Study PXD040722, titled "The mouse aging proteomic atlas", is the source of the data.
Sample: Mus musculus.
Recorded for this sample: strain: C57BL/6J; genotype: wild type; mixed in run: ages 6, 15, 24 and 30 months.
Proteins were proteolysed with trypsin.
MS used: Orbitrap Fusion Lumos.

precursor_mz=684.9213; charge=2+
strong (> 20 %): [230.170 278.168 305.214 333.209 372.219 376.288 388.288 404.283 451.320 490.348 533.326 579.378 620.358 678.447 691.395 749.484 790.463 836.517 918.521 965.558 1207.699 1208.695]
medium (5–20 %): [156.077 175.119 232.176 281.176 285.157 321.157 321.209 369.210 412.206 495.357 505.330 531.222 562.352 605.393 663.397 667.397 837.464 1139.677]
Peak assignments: {"y(1)": 451.320, "y(2)": 579.378, "y(3)": 678.447, "y(4)": 749.484, "y(5)": 836.517, "y(6)": 965.558, "b(1)": 404.283, "b(2)": 533.326, "b(3)": 620.358, "b(4)": 691.395, "b(5)": 790.463, "b(6)": 918.521, "y(2)-NH3": 562.352, "a(1)": 376.288, "a(2)": 505.330, "a(4)": 663.397, "cleaved tag": 305.214}
Ranked matches:
  [+304.2071]-VESAVQK[+304.2071] [99%]
PTMs: a TMTpro tag on the N-terminus and a TMTpro tag on K7
Elemental formula: C48[13C]14H107N11[15N]4O18
Calculated mass: 1367.8270 Da
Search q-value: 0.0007
Protein: Utrophin (Utrn, E9Q6R7)
Protein's organism: Mus musculus
Order taken from the database: none